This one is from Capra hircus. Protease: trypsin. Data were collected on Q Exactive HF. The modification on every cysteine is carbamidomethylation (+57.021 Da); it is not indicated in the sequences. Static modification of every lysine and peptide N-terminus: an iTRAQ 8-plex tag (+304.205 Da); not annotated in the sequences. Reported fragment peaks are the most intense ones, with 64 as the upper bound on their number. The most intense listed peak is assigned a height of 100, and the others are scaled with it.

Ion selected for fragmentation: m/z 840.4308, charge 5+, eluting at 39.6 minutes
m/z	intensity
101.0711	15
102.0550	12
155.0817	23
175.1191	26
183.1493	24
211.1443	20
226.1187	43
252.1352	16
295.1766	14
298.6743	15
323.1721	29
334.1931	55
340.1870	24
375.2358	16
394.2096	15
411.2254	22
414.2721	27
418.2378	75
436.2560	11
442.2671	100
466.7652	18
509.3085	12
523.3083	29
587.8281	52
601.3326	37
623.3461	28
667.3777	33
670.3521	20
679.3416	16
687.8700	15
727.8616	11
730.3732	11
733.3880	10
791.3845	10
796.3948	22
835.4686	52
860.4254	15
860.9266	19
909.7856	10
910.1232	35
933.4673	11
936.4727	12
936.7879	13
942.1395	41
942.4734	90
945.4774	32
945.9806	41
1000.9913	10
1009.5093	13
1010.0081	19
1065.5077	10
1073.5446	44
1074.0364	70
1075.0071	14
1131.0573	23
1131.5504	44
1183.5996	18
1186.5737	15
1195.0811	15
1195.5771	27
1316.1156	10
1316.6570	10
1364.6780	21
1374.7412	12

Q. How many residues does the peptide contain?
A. Residues: 37.

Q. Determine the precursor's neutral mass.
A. It comes to 4197.118 Da, via (m/z − 1.00728) × 5.

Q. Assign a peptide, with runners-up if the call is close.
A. HPGAPAPLEAEPPGALQDGAQGLQHDRPQVEEPESLR (firm)

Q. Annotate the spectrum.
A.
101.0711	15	imm Q
102.0550	12	imm E
155.0817	23	internal PG
175.1191	26	y1
183.1493	24	internal PL-CO
211.1443	20	internal PL
226.1187	43	internal PQ
252.1352	16	internal PPG
295.1766	14	?
298.6743	15	b3 2+
323.1721	29	internal PGAP
334.1931	55	b4 2+
340.1870	24	internal PLE
375.2358	16	y3
394.2096	15	internal PGAPA
411.2254	22	internal APLE
414.2721	27	a1
418.2378	75	b6 2+
436.2560	11	internal PPGAL
442.2671	100	b1
466.7652	18	b7 2+
509.3085	12	?
523.3083	29	b8 2+
587.8281	52	b9 2+
601.3326	37	y5
623.3461	28	b10 2+
667.3777	33	b4
670.3521	20	y11 2+
679.3416	16	?
687.8700	15	b11 2+
727.8616	11	y12 2+
730.3732	11	y6
733.3880	10	?
791.3845	10	?
796.3948	22	y13 2+
835.4686	52	b6
860.4254	15	y14 2+
860.9266	19	y14 2+ M+1
909.7856	10	y25 3+
910.1232	35	?
933.4673	11	?
936.4727	12	y16-H2O 2+
936.7879	13	?
942.1395	41	y26 3+
942.4734	90	y26 3+ M+1
945.4774	32	y16 2+
945.9806	41	y16 2+ M+1
1000.9913	10	y17-NH3 2+
1009.5093	13	y17 2+
1010.0081	19	y17 2+ M+1
1065.5077	10	?
1073.5446	44	y19 2+
1074.0364	70	?
1075.0071	14	?
1131.0573	23	y20 2+
1131.5504	44	y20 2+ M+1
1183.5996	18	y10
1186.5737	15	y21-NH3 2+
1195.0811	15	y21 2+
1195.5771	27	y21 2+ M+1
1316.1156	10	?
1316.6570	10	?
1364.6780	21	?
1374.7412	12	b11